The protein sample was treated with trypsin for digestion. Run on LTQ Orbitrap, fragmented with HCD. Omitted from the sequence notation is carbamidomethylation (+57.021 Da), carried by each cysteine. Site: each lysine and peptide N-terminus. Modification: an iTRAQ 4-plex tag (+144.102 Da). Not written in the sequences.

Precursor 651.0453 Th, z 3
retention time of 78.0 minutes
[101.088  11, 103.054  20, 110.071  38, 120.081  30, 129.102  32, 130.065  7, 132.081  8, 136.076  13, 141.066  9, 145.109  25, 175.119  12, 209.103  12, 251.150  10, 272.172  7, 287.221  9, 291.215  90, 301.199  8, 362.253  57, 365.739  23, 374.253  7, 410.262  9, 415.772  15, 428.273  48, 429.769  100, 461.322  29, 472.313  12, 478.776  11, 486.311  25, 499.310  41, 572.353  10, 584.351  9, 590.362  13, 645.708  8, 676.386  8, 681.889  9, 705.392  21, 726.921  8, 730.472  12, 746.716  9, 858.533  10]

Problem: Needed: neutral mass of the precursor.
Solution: 1950.114 Da, i.e. (m/z − 1.00728) × 3.

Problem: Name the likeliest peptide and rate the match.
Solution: AKLEQLFQDEVAK 0.99

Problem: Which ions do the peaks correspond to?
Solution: [(120.08, "imm(F)"), (145.11, "intact tag"), (291.22, "y1"), (362.25, "y2"), (365.74, "b4(2+)"), (429.77, "b5(2+)"), (461.32, "y3"), (486.31, "b6(2+)"), (572.35, "y4-18"), (590.36, "y4"), (705.39, "y5"), (730.47, "b4"), (858.53, "b5")]

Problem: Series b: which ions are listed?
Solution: b4, b5 and b6.

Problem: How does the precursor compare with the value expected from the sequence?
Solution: Expected m/z 651.0457; deviation -0.6 ppm.